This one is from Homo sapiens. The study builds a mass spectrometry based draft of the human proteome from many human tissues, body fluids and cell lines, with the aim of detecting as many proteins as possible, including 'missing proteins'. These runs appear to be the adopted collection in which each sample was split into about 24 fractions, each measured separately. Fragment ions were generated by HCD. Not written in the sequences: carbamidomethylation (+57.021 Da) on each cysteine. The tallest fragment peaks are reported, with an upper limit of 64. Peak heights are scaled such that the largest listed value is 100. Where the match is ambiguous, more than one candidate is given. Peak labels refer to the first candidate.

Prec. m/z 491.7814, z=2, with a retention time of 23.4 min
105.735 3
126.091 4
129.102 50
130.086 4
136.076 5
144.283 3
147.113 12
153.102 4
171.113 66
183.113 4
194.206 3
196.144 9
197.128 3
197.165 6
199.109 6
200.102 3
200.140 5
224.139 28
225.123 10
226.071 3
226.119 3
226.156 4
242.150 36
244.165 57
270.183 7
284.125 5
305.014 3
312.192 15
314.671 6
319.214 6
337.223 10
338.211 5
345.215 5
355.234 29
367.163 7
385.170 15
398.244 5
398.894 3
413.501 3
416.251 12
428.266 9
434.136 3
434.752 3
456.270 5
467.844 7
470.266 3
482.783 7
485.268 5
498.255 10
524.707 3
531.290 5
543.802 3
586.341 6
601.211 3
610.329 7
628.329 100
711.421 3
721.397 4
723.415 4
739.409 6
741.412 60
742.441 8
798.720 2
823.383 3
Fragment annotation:
y6	628.329
int. TP-CO	171.113
y7	741.412
y2	244.165
y1-H2O	129.102
b2	242.150
b3	355.234
b2-H2O	224.139
int. PDAT	385.170
y1	147.113
y4	416.251
b2-NH3	225.123
b3-H2O	337.223
parent-H2O++	482.783
int. TP	199.109
b7	739.409
y6++	314.671
y4-H2O	398.244
b3-NH3	338.211
y3	345.215
int. PDA	284.125
y1-NH3	130.086
y2-H2O	226.156
b7-H2O	721.397
Peptide call: (ac)-AKLPDATPK, secure, 99%
Modified residues: acetylation on the N-terminus
Monoisotopic mass: 981.5495 Da
Order not fixed by the main ion series: A1-K2, P4-D5